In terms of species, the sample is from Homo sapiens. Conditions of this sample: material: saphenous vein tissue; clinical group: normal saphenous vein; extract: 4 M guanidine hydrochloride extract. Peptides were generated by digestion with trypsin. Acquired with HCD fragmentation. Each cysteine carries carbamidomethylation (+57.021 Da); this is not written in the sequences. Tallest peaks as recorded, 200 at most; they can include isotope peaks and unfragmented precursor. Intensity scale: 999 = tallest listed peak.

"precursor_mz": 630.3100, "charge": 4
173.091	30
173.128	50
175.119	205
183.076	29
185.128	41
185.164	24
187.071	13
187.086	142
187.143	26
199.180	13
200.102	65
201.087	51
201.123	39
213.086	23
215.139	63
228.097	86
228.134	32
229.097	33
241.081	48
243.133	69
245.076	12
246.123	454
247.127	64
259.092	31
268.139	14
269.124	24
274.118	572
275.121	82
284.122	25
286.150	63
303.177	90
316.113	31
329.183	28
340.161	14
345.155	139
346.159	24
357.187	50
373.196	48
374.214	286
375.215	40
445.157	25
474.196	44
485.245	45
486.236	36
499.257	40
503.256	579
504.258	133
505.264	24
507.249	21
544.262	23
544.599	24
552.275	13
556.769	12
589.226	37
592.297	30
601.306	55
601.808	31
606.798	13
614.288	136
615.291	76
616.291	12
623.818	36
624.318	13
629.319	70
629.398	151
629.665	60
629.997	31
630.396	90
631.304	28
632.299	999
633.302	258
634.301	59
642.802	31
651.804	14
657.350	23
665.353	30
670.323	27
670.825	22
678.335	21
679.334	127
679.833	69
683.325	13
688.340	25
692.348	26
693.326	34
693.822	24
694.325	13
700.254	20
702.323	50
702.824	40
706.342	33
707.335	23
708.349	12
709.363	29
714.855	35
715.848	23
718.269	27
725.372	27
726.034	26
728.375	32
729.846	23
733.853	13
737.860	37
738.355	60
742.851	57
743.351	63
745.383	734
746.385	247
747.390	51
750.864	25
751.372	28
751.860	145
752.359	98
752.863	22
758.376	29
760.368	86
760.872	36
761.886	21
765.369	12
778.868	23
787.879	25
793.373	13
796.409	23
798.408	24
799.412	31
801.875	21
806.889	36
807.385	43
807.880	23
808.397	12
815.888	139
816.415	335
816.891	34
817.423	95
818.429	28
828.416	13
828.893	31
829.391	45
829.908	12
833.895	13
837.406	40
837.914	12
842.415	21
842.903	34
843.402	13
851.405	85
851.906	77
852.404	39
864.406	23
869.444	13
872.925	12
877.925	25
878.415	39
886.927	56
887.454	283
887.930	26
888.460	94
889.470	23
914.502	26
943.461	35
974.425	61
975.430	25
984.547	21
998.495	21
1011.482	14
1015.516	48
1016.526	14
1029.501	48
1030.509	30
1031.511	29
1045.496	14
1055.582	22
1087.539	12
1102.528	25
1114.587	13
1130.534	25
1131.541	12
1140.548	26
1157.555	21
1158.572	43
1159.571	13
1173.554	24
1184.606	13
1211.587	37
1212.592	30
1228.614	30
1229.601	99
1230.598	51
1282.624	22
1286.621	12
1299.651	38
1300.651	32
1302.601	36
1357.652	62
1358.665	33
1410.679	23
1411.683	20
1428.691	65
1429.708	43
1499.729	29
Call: SWAEDEKQKAETVQAALEEAQR at M+1 [0.90]
Modifications: none | From protein: Laminin subunit beta-2 (LAMB2, P55268) | Protein positions: 1595-1616 | Taxon: Homo sapiens | Residues the ladder does not order: S1-W2, K7-Q8
Fragment ions:
y5: 632.299
y6: 745.383
y4: 503.256
b2: 274.118
a2: 246.123
y7: 816.415
y3: 374.214
y8: 887.454
y5 isotope: 633.302
y6 isotope: 746.385
y1: 175.119
b13++: 751.860
b3: 345.155
b14++: 815.888
y5-H2O: 614.288
y4 isotope: 504.258
b13++ isotope: 752.359
y7 isotope: 817.423
y8 isotope: 888.460
y2: 303.177
b15++: 851.405
b2 isotope: 275.121
b15++ isotope: 851.906
y5-H2O isotope: 615.291
int(LE): 243.133
int(QA): 200.102
a2 isotope: 247.127
int(LE-CO): 215.139
b13-NH3++: 743.351
y2-NH3: 286.150
b8: 974.425
y5 2nd isotope: 634.301
b13-H2O++: 742.851
b16++: 886.927
int(AE): 201.087
y6 2nd isotope: 747.390
int(TV-CO): 173.128
y3-NH3: 357.187
b12++: 702.323
y6++: 373.196
y9: 1015.516
int(EE-H2O): 241.081
y4-H2O: 485.245
b4: 474.196
b14-NH3++: 807.385
int(AL): 185.128
y3 isotope: 375.215
y9-H2O++: 499.257
b12++ isotope: 702.824
b15++ 2nd isotope: 852.404
b16-NH3++: 878.415
int(TV): 201.123
b5: 589.226
b14-H2O++: 806.889
y4-NH3: 486.236
b11: 1302.601
b17++: 943.461
b15-NH3++: 842.903
b12-H2O++: 693.326
int(VQ): 228.134
int(AED): 316.113
y7-H2O isotope: 799.412
b11-H2O++: 642.802
int(EE): 259.092
int(AE-CO): 173.091
int(AE-H2O): 183.076
int(KAE): 329.183
y7 2nd isotope: 818.429
b6: 718.269
b9: 1102.528
int(AEDE): 445.157
b8 isotope: 975.430
b16-H2O++: 877.925
y7-H2O: 798.408
b14+++ isotope: 544.599
b3 isotope: 346.159
y4 2nd isotope: 505.264
b12-H2O++ isotope: 693.822
b10: 1173.554
b14+++: 544.262
y8 2nd isotope: 889.470
b14-NH3++ isotope: 807.880
b13++ 2nd isotope: 752.863
y9-NH3: 998.495
b6-H2O: 700.254
y9 isotope: 1016.526
b11++: 651.804
b15-NH3++ isotope: 843.402
y10: 1114.587
b12-H2O++ 2nd isotope: 694.325
y8-H2O: 869.444
int(ED): 245.076
y5-H2O 2nd isotope: 616.291